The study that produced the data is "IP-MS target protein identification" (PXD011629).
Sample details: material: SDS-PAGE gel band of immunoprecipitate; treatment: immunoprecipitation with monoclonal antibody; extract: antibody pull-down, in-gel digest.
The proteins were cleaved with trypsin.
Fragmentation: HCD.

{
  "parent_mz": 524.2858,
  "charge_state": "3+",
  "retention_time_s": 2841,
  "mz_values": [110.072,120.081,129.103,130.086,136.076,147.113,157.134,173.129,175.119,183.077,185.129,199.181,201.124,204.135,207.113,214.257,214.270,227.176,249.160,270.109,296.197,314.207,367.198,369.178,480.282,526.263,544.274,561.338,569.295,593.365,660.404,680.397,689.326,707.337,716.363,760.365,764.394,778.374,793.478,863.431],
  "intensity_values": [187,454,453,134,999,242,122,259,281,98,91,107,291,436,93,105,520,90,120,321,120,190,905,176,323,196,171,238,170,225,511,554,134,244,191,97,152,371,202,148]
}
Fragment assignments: y1 +K 147.113; y2 +G 204.135; y3 +Y 367.198; y4 +I 480.282; y5 +L 593.365; y6 +S 680.397; y7 +L 793.478; b5 544.274; b6 +Y 707.337; b7 +A 778.374; y1-H2O 129.103; y1-NH3 130.086; b3-NH3 369.178; b5-H2O 526.263; b6-H2O 689.326; b7-H2O 760.365; internal AL-CO 157.134; internal LS-CO 173.129; internal AL 185.129; internal LI-CO 199.181; internal LS 201.124; internal LI 227.176; internal LSL-H2O 296.197; internal LSL 314.207; imm(Y) 136.076
Suggested sequence: KEQGTYALSLIYGK - 0.99
Mods: none
Formula: C72H115N17O22
Error: -3.0 ppm
Explained intensity: 67%
Bonds covered: 9 of 13
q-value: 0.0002
Protein match: Tyrosine-protein kinase ZAP-70 (ZAP70, P43403)
Position in protein: 193-206
Taxon: Homo sapiens
Precursor neutral mass: 1569.836 Da
Residues whose order the peaks leave open: K1-T5